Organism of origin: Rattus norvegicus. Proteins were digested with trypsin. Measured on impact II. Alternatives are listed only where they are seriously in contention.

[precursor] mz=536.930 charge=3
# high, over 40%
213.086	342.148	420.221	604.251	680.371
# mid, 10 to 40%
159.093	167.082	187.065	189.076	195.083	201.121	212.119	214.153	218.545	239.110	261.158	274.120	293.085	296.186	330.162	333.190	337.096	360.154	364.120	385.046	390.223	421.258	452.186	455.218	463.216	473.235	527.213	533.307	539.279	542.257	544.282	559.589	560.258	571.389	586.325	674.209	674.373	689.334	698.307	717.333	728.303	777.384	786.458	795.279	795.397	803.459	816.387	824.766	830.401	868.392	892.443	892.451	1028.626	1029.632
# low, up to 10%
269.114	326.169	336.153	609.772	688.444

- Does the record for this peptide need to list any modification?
  Nope.

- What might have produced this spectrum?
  {"GHFFDLPDFLSWK": "99%"}

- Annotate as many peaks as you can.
  159.093 (imm W); 195.083 (b2); 326.169 (internal DLP); 333.190 (y2); 360.154 (internal PDF); 420.221 (y3); 463.216 (internal DFLS); 473.235 (internal FDLP); 533.307 (y4); 604.251 (b5); 680.371 (y5); 689.334 (a6); 717.333 (b6); 777.384 (y6-H2O); 795.397 (y6); 892.451 (y7)

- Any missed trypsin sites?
  Count: 0.